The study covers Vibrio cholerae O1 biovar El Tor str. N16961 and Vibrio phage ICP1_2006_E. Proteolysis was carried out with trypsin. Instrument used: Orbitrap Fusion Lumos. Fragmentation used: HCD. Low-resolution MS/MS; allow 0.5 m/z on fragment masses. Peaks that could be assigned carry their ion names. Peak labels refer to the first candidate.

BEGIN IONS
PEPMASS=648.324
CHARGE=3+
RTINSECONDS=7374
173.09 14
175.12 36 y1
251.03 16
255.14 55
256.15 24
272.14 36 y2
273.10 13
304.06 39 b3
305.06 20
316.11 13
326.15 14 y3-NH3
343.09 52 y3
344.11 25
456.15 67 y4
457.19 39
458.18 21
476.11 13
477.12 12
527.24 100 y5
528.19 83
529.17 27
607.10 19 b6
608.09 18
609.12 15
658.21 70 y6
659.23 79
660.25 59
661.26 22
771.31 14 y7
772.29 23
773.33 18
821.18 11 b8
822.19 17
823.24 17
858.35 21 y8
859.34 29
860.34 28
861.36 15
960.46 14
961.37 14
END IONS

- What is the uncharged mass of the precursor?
  Using (m/z − 1.00728) × 3, the mass is 1941.950 Da.

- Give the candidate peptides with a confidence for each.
  MGDFGVVDYTSLMALAPR
Confidence in the match: secure, 99%